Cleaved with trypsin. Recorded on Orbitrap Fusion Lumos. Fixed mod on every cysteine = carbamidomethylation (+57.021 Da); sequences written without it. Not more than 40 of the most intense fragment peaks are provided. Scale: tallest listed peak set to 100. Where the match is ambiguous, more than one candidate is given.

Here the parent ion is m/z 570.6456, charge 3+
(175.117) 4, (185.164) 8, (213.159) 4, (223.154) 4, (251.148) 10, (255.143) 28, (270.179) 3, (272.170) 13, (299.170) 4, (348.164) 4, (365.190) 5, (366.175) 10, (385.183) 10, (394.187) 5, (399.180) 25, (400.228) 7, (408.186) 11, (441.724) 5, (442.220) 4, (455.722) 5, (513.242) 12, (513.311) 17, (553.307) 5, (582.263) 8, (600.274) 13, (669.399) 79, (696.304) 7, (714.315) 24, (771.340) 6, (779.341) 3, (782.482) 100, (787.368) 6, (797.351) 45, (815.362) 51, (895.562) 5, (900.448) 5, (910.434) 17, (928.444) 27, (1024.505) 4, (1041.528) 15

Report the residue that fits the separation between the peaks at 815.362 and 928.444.
The residue mass of leucine or isoleucine (L/I) is 113.084, which matches the gap of 113.082.

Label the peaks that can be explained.
175.117,y1
185.164,internal-LV-CO
213.159,internal-LV
223.154,a2
251.148,b2
255.143,y2-NH3
270.179,internal-LVG
272.170,y2
299.170,internal-GIQ
348.164,b3-H2O
366.175,b3
399.180,b7-H2O²⁺
400.228,y3
408.186,b7²⁺
455.722,b8-H2O²⁺
513.242,b4
513.311,y4
553.307,y5-NH3
582.263,b5-H2O
600.274,b5
669.399,y6
696.304,b6-H2O
714.315,b6
782.482,y7
787.368,a7
797.351,b7-H2O
815.362,b7
895.562,y8
900.448,a8
910.434,b8-H2O
928.444,b8
1024.505,b9-NH3
1041.528,b9

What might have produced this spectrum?
HLDFSNTILVGIQPR
Probability: 0.99

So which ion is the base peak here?
For m/z 782.482, the assignment is y7: the last 7 residues (LVGIQPR), charge 1+.

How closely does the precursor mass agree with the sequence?
Computed m/z 570.6493, giving -6.5 ppm error.

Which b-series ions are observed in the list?
b2, b3, b4, b5, b6, b7, b8 and b9.